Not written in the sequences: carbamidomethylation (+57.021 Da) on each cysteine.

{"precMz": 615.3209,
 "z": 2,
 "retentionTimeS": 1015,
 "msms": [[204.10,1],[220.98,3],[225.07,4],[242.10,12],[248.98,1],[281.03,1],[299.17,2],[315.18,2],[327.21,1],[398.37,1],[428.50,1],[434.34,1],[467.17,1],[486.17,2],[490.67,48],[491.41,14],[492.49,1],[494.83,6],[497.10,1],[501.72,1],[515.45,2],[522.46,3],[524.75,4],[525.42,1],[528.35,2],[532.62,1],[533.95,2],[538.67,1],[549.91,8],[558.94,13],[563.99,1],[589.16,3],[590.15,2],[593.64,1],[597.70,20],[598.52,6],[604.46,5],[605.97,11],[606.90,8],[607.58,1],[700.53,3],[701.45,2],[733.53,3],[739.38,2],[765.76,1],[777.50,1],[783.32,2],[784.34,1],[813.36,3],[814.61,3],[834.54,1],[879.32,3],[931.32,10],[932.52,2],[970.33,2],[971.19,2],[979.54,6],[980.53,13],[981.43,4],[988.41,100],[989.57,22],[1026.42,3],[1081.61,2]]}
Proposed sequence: IQGPTELGTEGK [0.99]
Modified residues: none; Monoisotopic mass: 1228.6299 Da; Mass error: -2.2 ppm; Explained intensity: 53%; Backbone bonds with an ion: 6 of 11; Neutral mass: 1228.627 Da; Termini: one end was not made by the enzyme; Residues the ladder does not order: P4-E6, G8-E10, G11-K12
Peaks accounted for:
* 988.41 = y10+
* 989.57 = y10+ isotope
* 491.41 = y5+
* 558.94 = y11++
* 242.10 = b2+
* 931.32 = y9+
* 549.91 = y11-H2O++
* 494.83 = y10++
* 604.46 = y6+
* 225.07 = b2-NH3+
* 1026.42 = b10+
* 879.32 = b9-H2O+
* 970.33 = y10-H2O+
* 299.17 = b3+
* 971.19 = y10-H2O+ isotope
* 492.49 = y5+ isotope

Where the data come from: The study's record names Acetobacterium wieringae and Anaerotignum neopropionicum DSM 3847. Conditions of this sample: strain: Acetobacterium wieringae strain JM + Anaerotignum neopropionicum DSM 3847; material: cell pellet; treatment: carbon monoxide with 20 mM acetate; medium: basal medium with 1 mM formate, 0.1 g/L yeast extract, 20 mM acetate, CO/N2/CO2 (50:30:20) headspace; time: day 4; extract: SDS lysate, in-gel trypsin digest; fraction: gel slice 1. The proteins underwent trypsin digestion. Spectra were acquired by CID fragmentation; the instrument was LTQ Orbitrap. Fragment m/z values are accurate only to about 0.5.